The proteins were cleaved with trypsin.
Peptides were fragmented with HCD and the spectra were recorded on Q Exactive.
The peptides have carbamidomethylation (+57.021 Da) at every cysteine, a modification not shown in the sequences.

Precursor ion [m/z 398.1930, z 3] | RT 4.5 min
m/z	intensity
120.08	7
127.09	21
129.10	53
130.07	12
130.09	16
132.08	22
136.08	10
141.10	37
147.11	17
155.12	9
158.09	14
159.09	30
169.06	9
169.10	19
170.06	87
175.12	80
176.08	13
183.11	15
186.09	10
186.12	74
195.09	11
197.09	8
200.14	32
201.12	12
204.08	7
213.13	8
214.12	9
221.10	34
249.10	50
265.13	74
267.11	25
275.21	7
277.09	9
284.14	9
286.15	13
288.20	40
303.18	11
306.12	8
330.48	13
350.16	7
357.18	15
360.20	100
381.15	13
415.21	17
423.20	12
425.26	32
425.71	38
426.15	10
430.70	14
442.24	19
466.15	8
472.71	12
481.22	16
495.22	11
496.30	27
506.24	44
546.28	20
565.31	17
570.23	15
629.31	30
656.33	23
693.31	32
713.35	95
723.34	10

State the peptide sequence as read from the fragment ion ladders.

With a charge of 3+, the precursor at m/z 398.1930 amounts to 1191.557 Da as a neutral molecule.

Reading from the C-terminal end, the y series starts at water plus a proton (19.018):
y1 175.12: +156.10 = R
y2 288.20: +113.08 = L/I
y3 425.26: +137.06 = H
y4 496.30: +71.04 = A
y5 656.33: +160.03 = C(+57.02)
y6 713.35: +57.02 = G
From the last y ion up to MH+: 479.21 = residues not identified by this step

The steps fix {479.21}GCAHLR, where a mass stands for residues that they leave open. Any L could be I.

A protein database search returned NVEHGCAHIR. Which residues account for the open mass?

479.21: NVEH, 479.213 by calculation
The peptide's calculated mass is 1191.557 Da.

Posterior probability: 99%
Matched peaks: 158.09 = y1-17, 175.12 = y1, 186.12 = a2, 197.09 = b2-17, 213.13 = y3^2, 214.12 = b2, 284.14 = y7^3, 288.20 = y2, 357.18 = y6^2, 425.26 = y3, 425.71 = y7^2, 426.15 = int. HGCA, 481.22 = y8-18^2, 496.30 = y4, 656.33 = y5, 713.35 = y6